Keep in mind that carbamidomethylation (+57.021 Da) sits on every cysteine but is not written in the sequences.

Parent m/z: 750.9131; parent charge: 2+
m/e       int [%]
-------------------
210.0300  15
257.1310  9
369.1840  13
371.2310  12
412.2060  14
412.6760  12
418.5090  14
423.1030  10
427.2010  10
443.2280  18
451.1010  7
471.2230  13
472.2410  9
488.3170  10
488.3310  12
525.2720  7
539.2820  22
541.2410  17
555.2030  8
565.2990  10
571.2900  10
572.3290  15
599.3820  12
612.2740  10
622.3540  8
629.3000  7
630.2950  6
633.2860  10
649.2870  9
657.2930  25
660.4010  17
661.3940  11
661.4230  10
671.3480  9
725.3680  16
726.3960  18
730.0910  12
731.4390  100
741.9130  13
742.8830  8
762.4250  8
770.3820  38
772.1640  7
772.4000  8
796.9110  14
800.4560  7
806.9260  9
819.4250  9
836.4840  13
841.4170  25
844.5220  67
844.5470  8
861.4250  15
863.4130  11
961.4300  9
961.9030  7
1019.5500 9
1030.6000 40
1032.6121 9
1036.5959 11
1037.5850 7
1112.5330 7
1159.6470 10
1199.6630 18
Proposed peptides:
1) AGAAAEWLAATSLLR | 90%
Elemental formula: C67H109N19O20
Mass error: +1.3 ppm
Matched intensity: 38%
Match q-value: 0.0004
Source protein: Uncharacterized protein (CHLRE_03g148300v5, A0A2K3DVI2)
Position in protein: 256-270
Organism: Chlamydomonas reinhardtii
Measured neutral mass: 1499.812 Da
Order not shown by the fragments: A1-A5, A10-T11, S12-R15
Peak assignments: 488.3170 -> y4, 660.4010 -> y6 +AT, 731.4390 -> y7 +A, 844.5220 -> y8 +L, 1030.6000 -> y9 +W, 1159.6470 -> y10 +E, 471.2230 -> b6, 657.2930 -> b7 +W, 770.3820 -> b8 +L, 841.4170 -> b9 +A, 629.3000 -> a7

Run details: This one is from Chlamydomonas reinhardtii. The sample: material: purified mitochondria; extract: immunoprecipitation eluate. Peptides were produced with trypsin as the protease. The instrument was Q Exactive.